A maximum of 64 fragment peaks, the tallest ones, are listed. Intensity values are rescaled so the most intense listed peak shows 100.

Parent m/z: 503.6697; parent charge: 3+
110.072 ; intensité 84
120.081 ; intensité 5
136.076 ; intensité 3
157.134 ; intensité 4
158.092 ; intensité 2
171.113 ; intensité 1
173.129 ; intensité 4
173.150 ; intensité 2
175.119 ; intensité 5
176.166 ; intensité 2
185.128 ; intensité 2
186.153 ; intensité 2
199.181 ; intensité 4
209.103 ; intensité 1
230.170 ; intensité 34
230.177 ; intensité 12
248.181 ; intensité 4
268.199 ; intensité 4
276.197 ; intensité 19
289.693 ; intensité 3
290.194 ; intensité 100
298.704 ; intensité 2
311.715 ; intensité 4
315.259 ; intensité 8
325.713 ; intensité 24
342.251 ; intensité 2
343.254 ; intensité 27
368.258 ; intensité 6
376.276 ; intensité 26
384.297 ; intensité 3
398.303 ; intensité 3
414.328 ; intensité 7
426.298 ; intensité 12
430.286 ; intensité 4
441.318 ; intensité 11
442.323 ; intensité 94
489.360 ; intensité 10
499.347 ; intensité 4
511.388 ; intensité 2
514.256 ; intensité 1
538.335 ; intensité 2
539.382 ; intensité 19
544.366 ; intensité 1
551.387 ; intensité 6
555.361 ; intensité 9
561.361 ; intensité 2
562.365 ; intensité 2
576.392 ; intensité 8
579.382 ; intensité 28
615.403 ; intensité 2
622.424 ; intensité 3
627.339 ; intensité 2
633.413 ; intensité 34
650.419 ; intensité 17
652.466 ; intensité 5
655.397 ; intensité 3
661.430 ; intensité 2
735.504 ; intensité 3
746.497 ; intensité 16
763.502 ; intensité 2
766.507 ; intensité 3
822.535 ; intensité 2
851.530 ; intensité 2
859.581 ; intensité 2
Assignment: [+229.1629]-LVHAIIGSLK[+229.1629] (confidence 0.99)
Mods: a TMT 6/10/11-plex tag on the N-terminus and a TMT 6/10/11-plex tag on K10
Chemical formula: C65[13C]8H127N15[15N]2O16
Precursor error: +1.1 ppm
Bonds covered: 9 of 9
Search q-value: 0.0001
From protein: Mediator of RNA polymerase II transcription subunit 23 (MED23, Q9ULK4)
Position in protein: 1026-1035
Peak labels:
Imm-H: 110.072
int AI-CO: 157.134
int IG: 171.113
int AI: 185.128
int HA: 209.103
cleaved tag: 230.170
b3++: 290.194
a1: 315.259
b4++: 325.713
b1: 343.254
y1: 376.276
a2: 414.328
b2: 442.323
y2: 489.360
a3: 551.387
y3: 576.392
b3: 579.382
y4-H2O: 615.403
a4: 622.424
y4: 633.413
b4: 650.419
a5: 735.504
y5: 746.497
b5: 763.502
y6: 859.581

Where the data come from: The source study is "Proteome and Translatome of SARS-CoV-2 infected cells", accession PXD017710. This sample is of Homo sapiens origin. Conditions of this sample: run type: fraction series; material: cells; fraction: 8. The protein sample was treated with trypsin for digestion. Spectra were recorded on Q Exactive HF using HCD fragmentation.